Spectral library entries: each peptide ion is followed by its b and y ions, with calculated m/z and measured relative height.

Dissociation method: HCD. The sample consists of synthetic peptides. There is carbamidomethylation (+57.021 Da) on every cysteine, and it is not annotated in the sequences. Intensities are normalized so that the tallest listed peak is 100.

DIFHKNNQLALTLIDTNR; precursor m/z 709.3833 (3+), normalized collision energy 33
BEGIN PEAKS
| 175.119 | 14 | [y1];
| 229.118 | 19 | [b2];
| 289.162 | 3 | [y2];
| 390.210 | 41 | [y3];
| 435.217 | 4 | [b7++];
| 499.246 | 9 | [b8++];
| 505.237 | 43 | [y4];
| 513.246 | 9 | [b4];
| 555.788 | 8 | [b9++];
| 591.307 | 14 | [b10++];
| 618.321 | 83 | [y5];
| 647.849 | 4 | [b11++];
| 698.373 | 9 | [b12++];
| 731.405 | 67 | [y6];
| 755.383 | 7 | [b6];
| 832.452 | 100 | [y7];
| 869.426 | 9 | [b7];
| 875.982 | 4 | [y15++];
| 945.536 | 59 | [y8];
| 949.516 | 3 | [y16++];
| 997.485 | 14 | [b8];
| 1016.573 | 51 | [y9];
| 1110.569 | 7 | [b9];
| 1129.658 | 8 | [y10];
| 1181.606 | 10 | [b10]
END PEAKS

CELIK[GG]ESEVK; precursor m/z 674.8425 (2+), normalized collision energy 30
BEGIN PEAKS
| 147.113 | 20 | [y1];
| 246.181 | 22 | [y2];
| 290.081 | 93 | [b2];
| 375.224 | 4 | [y3];
| 403.165 | 79 | [b3];
| 462.256 | 20 | [y4];
| 473.764 | 5 | [y7++];
| 516.249 | 11 | [b4];
| 530.306 | 11 | [y8++];
| 591.298 | 32 | [y5];
| 594.827 | 3 | [y9++];
| 758.387 | 4 | [b5];
| 833.436 | 100 | [y6];
| 946.520 | 64 | [y7];
| 1059.604 | 65 | [y8];
| 1103.504 | 4 | [b8];
| 1188.647 | 3 | [y9]
END PEAKS

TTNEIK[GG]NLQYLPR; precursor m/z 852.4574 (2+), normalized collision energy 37
BEGIN PEAKS
| 175.119 | 15 | [y1];
| 203.103 | 12 | [b2];
| 272.172 | 70 | [y2];
| 317.146 | 11 | [b3];
| 385.256 | 28 | [y3];
| 395.235 | 2 | [y6++];
| 446.188 | 31 | [b4];
| 458.230 | 2 | [b7++];
| 548.319 | 35 | [y4];
| 559.272 | 3 | [b5];
| 676.378 | 45 | [y5];
| 694.388 | 3 | [y10++];
| 789.462 | 37 | [y6];
| 801.410 | 2 | [b6];
| 903.505 | 97 | [y7];
| 1145.643 | 100 | [y8];
| 1156.596 | 7 | [b9];
| 1258.727 | 39 | [y9];
| 1387.769 | 18 | [y10];
| 1501.812 | 11 | [y11]
END PEAKS

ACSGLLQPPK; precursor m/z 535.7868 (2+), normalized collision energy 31
BEGIN PEAKS
| 147.113 | 4 | [y1];
| 232.075 | 27 | [b2];
| 244.166 | 9 | [y2];
| 319.107 | 2 | [b3];
| 341.218 | 100 | [y3];
| 376.129 | 1 | [b4];
| 469.277 | 7 | [y4];
| 489.213 | 4 | [b5];
| 500.268 | 5 | [y9++];
| 582.361 | 14 | [y5];
| 602.297 | 2 | [b6];
| 695.445 | 5 | [y6];
| 730.355 | 2 | [b7];
| 752.466 | 21 | [y7];
| 839.499 | 66 | [y8]
END PEAKS